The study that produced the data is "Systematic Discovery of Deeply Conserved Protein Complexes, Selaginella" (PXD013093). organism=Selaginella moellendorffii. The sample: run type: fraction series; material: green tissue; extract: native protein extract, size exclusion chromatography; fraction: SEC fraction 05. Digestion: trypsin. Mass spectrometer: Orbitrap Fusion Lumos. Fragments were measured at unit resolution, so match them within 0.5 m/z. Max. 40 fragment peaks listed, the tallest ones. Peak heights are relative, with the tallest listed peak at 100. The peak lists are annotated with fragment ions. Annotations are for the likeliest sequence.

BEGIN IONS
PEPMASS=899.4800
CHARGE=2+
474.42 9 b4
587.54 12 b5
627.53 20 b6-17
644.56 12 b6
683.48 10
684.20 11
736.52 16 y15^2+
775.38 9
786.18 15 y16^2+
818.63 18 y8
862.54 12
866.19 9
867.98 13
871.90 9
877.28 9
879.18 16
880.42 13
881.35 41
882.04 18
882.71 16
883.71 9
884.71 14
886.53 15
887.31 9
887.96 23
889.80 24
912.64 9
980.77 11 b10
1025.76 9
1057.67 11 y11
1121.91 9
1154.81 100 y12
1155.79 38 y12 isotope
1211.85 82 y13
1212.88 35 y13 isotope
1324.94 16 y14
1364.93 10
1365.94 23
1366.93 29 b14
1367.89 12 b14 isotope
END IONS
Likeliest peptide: NIVFLGPPAAPM[+15.9949]AALGDK - 0.99
Molecular formula: C82H132N20O23S
Monoisotopic mass: 1796.9495 Da
Error: -2.2 ppm
Explained intensity: 56%
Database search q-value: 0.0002
Residues whose order the peaks leave open: N1-I2, P8-A10, P11-A14, L15-K18